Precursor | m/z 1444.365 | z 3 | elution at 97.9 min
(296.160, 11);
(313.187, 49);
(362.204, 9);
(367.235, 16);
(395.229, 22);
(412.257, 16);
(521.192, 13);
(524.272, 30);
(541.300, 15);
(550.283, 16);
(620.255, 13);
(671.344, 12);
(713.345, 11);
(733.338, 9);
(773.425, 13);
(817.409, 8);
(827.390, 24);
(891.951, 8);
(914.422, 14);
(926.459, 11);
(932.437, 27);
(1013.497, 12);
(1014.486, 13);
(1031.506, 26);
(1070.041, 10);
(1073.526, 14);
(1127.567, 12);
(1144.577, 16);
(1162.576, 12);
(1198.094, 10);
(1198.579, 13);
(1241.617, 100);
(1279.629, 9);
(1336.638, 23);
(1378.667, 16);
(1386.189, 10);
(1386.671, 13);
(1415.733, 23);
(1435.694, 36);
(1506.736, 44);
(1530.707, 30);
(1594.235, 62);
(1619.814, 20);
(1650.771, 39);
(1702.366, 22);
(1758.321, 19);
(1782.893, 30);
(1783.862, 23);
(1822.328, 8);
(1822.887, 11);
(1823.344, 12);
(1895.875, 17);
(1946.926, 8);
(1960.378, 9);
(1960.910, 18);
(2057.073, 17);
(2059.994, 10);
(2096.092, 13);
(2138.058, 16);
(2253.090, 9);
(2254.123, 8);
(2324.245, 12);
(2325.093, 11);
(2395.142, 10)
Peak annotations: 362.204 y3+, 550.283 y5+, 713.345 y6+, 827.390 y7+, 926.459 y8+, 1073.526 y9+, 1241.617 y11+, 1378.667 y12+, 1435.694 y13+, 1506.736 y14+, 1619.814 y15+, 1782.893 y16+, 891.951 y16++, 2138.058 y19+, 2253.090 y20+, 1162.576 y21++, 2395.142 y22+, 1198.094 y22++, 1279.629 y23++, 1336.638 y24++, 1386.189 y25++, 1650.771 y31++, 1822.328 y34++, 1895.875 y35++, 1960.378 y36++, 313.187 b3+, 412.257 b4+, 541.300 b5+, 817.409 b7+, 932.437 b8+, 1031.506 b9+, 1144.577 b10+, 1594.235 b30++, 296.160 b3-NH3+, 395.229 b4-NH3+, 524.272 b5-NH3+, 671.344 b6-NH3+, 914.422 b8-H2O+, 1013.497 b9-H2O+, 1014.486 b9-NH3+, 1127.567 b10-NH3+
Rank 1: QALVEFEDVLGACNAVNYAADNQIYIAGHPAFVNYSTSQK
Reliability: high, 99%
Mods: none | Calculated monoisotopic mass: 4330.0641 Da | Matched intensity: 72% | Backbone bonds with an ion: 28 of 39 | Protein's organism: Mus musculus | Neutral mass: 4330.073 Da | Residues whose order the peaks leave open: Q1-L3, G11-A15, N22-I24, S36-T37, S38-K40

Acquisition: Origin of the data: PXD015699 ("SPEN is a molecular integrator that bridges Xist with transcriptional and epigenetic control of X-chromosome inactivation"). organism=Mus musculus. Recorded for this sample: material: nuclear extract; extract: GFP-trap immunoprecipitate. The peptides come from proteins digested with trypsin. The measurements used Q Exactive HF-X as the mass spectrometer and HCD for fragmentation.